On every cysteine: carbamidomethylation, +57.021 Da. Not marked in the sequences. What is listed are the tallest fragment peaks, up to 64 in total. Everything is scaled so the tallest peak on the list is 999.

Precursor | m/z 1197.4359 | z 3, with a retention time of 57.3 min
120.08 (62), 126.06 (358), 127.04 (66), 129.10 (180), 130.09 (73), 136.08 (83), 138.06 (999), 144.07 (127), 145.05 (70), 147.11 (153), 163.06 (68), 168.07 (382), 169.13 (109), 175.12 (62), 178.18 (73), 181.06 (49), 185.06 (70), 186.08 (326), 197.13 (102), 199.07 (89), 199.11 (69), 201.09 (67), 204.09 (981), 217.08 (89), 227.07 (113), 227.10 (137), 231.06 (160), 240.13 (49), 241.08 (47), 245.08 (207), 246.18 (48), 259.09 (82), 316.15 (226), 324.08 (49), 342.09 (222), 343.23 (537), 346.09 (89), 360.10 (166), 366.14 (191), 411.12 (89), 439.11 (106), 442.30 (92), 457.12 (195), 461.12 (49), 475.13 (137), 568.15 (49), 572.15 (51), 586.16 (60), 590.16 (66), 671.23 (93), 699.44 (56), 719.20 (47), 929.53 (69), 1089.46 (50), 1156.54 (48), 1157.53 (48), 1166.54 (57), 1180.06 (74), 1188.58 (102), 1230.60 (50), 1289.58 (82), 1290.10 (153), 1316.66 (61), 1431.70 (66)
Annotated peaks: 343.23 [y3], 342.09 [b3-18], 245.08 [b2], 457.12 [b4-18], 129.10 [y1-18], 360.10 [b3], 147.11 [y1], 475.13 [b4], 227.07 [b2-18], 442.30 [y4], 346.09 [int DDD], 217.08 [a2], 130.09 [y1-17], 929.53 [y8], 1431.70 [y12], 120.08 [imm F], 1316.66 [y11], 586.16 [b5-18], 699.44 [y6], 461.12 [int DDDD], 246.18 [y2], 719.20 [b6]
Peptide call: EDDDEDDEDDEDDDDDDFDEEETEEKVPVK (confidence 0.90)
Monoisotopic mass: 3589.2667 Da; Precursor mass error: +5.3 ppm; Intensity explained: 31%; Bond coverage: 12 of 29; Measured neutral mass: 3589.286 Da

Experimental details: The study develops StrucGP, an algorithm for interpreting site-specific N-glycan structures on intact glycopeptides from tandem mass spectra. Intact glycopeptides from mouse brain, Drosophila cells and a mixture of four standard glycoproteins were analysed, using different combinations of desalting and enrichment columns and exoglycosidase digestions (sialidase, fucosidase, hexosaminidase, galactosidase) to validate the structure assignments. Conditions of this sample: organism: Mus musculus; material: brain; treatment: sialidase. Protease: trypsin. Instrument used: Orbitrap Fusion Lumos. Fragmentation used: HCD.